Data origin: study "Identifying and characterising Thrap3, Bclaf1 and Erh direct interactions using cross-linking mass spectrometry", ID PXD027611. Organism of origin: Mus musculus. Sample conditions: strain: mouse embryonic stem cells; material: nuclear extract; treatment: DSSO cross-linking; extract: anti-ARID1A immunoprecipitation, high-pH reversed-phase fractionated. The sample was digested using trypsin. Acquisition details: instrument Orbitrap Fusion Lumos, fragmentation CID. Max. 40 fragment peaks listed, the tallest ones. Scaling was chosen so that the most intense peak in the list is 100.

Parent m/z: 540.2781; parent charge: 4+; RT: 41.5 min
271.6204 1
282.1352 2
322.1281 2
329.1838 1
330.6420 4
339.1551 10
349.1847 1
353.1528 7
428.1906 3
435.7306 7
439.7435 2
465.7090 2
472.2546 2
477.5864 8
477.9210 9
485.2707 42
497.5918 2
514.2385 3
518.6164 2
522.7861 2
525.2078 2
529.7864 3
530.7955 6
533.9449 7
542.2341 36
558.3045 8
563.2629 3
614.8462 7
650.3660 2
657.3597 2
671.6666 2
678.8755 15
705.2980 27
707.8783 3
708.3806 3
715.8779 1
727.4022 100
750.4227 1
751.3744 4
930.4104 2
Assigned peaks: y6 657.3597; y6++ 329.1838; y9++ +IHH 522.7861; y10++ +A 558.3045; y11++ +I 614.8462; y12++ +A 650.3660; y13++ +G 678.8755; y14++ +P 727.4022; y14+++ 485.2707; b3 +[Formyl]-RDQ 428.1906; b4 +N 542.2341; b4++ 271.6204; b5 +Y 705.2980; b5++ 353.1528; b8 +PGA 930.4104; b8++ 465.7090; b13++ 751.3744; b4-NH3 525.2078; a4 514.2385
Sequence: [Formyl]-RDQNYPGAIAIHHPNVAEK
How sure: medium
Neutral mass: 2157.083 Da